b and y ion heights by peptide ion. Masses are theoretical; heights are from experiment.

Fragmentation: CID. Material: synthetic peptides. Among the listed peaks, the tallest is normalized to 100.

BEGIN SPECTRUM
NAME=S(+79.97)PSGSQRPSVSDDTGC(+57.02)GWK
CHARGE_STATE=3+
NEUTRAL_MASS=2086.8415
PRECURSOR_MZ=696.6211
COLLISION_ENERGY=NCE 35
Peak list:
265.058:16 <b2>
304.136:3 <y5(2+)>
333.192:3 <y2>
352.090:3 <b3>
354.660:3 <y6(2+)>
390.214:3 <y3>
390.655:3 <b7(2+)>
409.112:6 <b4>
469.687:5 <y8(2+)>
496.144:5 <b5>
513.203:6 <y9(2+)>
532.232:8 <b10(2+)>
550.244:5 <y4>
575.748:8 <b11(2+)>
606.253:8 <y11(2+)>
607.266:13 <y5>
624.203:13 <b6>
633.262:17 <b12(2+)>
654.780:52 <y12(2+)>
708.313:13 <y6>
732.830:19 <y13(2+)>
769.810:3 <b15(2+)>
780.304:10 <b7>
796.860:24 <y14(2+)>
823.340:13 <y7>
840.376:32 <y15(2+)>
849.825:5 <b16(2+)>
868.886:100 <y16(2+)>
877.356:3 <b8>
912.402:51 <y17(2+)>
938.367:8 <y8>
964.388:3 <b9>
971.375:6 <b18(2+)>
1025.399:19 <y9>
1063.457:3 <b10>
1211.500:2 <y11>
1308.552:2 <y12>
END SPECTRUM

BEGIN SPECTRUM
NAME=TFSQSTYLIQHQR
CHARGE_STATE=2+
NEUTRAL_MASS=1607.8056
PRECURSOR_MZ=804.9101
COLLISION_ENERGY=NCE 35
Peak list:
249.123:2 <b2>
303.178:9 <y2>
440.236:26 <y3>
464.214:2 <b4>
551.246:8 <b5>
568.295:58 <y4>
573.307:5 <y9(2+)>
637.336:9 <y10(2+)>
652.294:1 <b6>
681.379:100 <y5>
754.386:8 <y12(2+)>
794.463:30 <y6>
815.357:1 <b7>
928.441:3 <b8>
957.526:28 <y7>
1041.525:6 <b9>
1058.574:20 <y8>
1145.606:23 <y9>
1169.584:3 <b10>
1273.665:3 <y10>
1306.643:11 <b11>
1360.697:7 <y11>
1434.701:6 <b12>
END SPECTRUM

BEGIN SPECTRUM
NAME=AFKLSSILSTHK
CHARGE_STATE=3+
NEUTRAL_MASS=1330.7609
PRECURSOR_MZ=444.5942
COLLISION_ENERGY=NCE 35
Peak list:
147.113:3 <y1>
219.113:8 <b2>
236.629:6 <y4(2+)>
284.172:8 <y2>
293.171:35 <y5(2+)>
347.208:2 <b3>
349.713:6 <y6(2+)>
374.224:4 <b7(2+)>
385.219:12 <y3>
393.229:4 <y7(2+)>
430.766:4 <b8(2+)>
436.745:5 <y8(2+)>
460.292:4 <b4>
472.251:100 <y4>
474.282:4 <b9(2+)>
493.287:28 <y9(2+)>
547.324:4 <b5>
557.335:56 <y10(2+)>
585.336:83 <y5>
593.335:6 <b11(2+)>
630.869:13 <y11(2+)>
634.356:33 <b6>
698.420:3 <y6>
747.440:49 <b7>
785.452:2 <y7>
860.524:2 <b8>
872.484:2 <y8>
985.568:2 <y9>
END SPECTRUM

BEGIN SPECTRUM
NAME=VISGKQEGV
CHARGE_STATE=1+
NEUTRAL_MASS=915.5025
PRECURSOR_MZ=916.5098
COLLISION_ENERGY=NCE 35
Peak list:
300.192:3 <b3>
357.213:3 <b4>
432.209:7 <y4>
485.308:25 <b5>
560.304:10 <y5>
613.367:64 <b6>
617.325:22 <y6>
704.357:77 <y7>
742.409:100 <b7>
799.431:37 <b8>
817.441:7 <y8>
END SPECTRUM

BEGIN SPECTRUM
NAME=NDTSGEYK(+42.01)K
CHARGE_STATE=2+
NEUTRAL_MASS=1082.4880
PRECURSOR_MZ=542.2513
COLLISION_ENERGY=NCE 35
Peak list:
230.077:48 <b2>
317.218:18 <y2>
331.125:19 <b3>
333.676:1 <y5(2+)>
377.193:3 <y6(2+)>
418.157:9 <b4>
427.716:12 <y7(2+)>
469.199:8 <b8(2+)>
475.178:4 <b5>
480.282:29 <y3>
485.230:16 <y8(2+)>
604.221:12 <b6>
609.324:15 <y4>
666.346:60 <y5>
753.378:100 <y6>
767.284:10 <b7>
854.425:95 <y7>
937.390:39 <b8>
969.452:3 <y8>
END SPECTRUM

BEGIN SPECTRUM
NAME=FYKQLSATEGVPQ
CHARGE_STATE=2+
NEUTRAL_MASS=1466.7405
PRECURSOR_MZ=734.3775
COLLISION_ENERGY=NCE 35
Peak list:
244.129:35 <y2>
529.262:2 <y5>
567.293:2 <b4>
612.817:2 <b11(2+)>
630.309:5 <y6>
660.843:1 <y12(2+)>
661.343:3 <b12(2+)>
680.377:9 <b5>
701.346:2 <y7>
767.409:4 <b6>
788.378:5 <y8>
838.446:7 <b7>
901.463:1 <y9>
939.493:5 <b8>
1029.521:2 <y10>
1068.536:6 <b9>
1125.557:1 <b10>
1157.616:1 <y11>
1224.626:100 <b11>
END SPECTRUM

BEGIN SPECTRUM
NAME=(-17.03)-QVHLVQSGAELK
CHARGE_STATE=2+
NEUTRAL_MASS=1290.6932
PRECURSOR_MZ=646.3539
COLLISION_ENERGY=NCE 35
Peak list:
260.197:11 <y2>
348.167:62 <b3>
389.239:2 <y3>
460.277:3 <y4>
461.251:65 <b4>
517.298:11 <y5>
541.304:43 <y10(2+)>
560.319:51 <b5>
604.330:35 <y6>
688.378:17 <b6>
732.389:59 <y7>
775.410:5 <b7>
831.457:100 <y8>
832.431:34 <b8>
903.468:7 <b9>
944.541:35 <y9>
1032.511:29 <b10>
1145.595:11 <b11>
END SPECTRUM

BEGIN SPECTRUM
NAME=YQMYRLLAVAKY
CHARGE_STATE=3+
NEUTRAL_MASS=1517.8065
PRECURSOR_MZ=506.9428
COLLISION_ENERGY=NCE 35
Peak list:
182.081:7 <y1>
276.163:1 <y5(2+)>
292.129:13 <b2>
310.176:2 <y2>
371.671:2 <b5(2+)>
381.213:5 <y3>
423.170:2 <b3>
428.213:5 <b6(2+)>
467.298:2 <y8(2+)>
480.282:9 <y4>
484.755:13 <b7(2+)>
520.273:4 <b8(2+)>
548.829:8 <y9(2+)>
551.319:20 <y5>
569.807:2 <b9(2+)>
605.326:3 <b10(2+)>
614.350:100 <y10(2+)>
664.403:2 <y6>
669.374:25 <b11(2+)>
678.379:12 <y11(2+)>
742.334:1 <b5>
777.487:2 <y7>
855.418:2 <b6>
END SPECTRUM

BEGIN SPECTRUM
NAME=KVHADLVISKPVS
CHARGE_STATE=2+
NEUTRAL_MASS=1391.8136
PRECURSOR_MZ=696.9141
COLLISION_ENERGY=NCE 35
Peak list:
228.171:1 <b2>
302.171:40 <y3>
365.230:5 <b3>
430.266:12 <y4>
436.267:6 <b4>
482.285:2 <b9(2+)>
517.298:24 <y5>
546.332:6 <b10(2+)>
551.294:15 <b5>
583.332:39 <y11(2+)>
594.859:11 <b11(2+)>
630.382:31 <y6>
632.867:13 <y12(2+)>
644.393:89 <b12(2+)>
664.378:16 <b6>
729.451:13 <y7>
763.446:43 <b7>
842.535:17 <y8>
876.530:67 <b8>
957.562:11 <y9>
963.562:34 <b9>
1028.599:15 <y10>
1091.657:100 <b10>
1165.658:9 <y11>
1264.726:4 <y12>
END SPECTRUM

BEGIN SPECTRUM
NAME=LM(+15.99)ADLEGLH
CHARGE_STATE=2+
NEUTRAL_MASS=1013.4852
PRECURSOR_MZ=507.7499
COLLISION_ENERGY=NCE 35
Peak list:
156.077:5 <y1>
261.127:25 <b2>
269.161:1 <y2>
326.182:10 <y3>
332.164:9 <b3>
377.690:4 <y7(2+)>
447.191:7 <b4>
451.208:37 <y8(2+)>
455.225:10 <y4>
560.275:4 <b5>
568.309:12 <y5>
683.336:19 <y6>
689.317:4 <b6>
746.339:2 <b7>
754.373:100 <y7>
859.423:4 <b8>
901.408:6 <y8>
END SPECTRUM

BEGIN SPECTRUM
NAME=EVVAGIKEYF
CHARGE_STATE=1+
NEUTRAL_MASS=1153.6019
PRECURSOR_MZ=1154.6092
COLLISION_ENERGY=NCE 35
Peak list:
399.224:2 <b4>
456.245:8 <b5>
569.329:26 <b6>
586.287:46 <y4>
697.424:10 <b7>
699.371:6 <y5>
756.393:24 <y6>
826.467:75 <b8>
827.430:27 <y7>
926.498:17 <y8>
989.530:100 <b9>
1025.567:6 <y9>
END SPECTRUM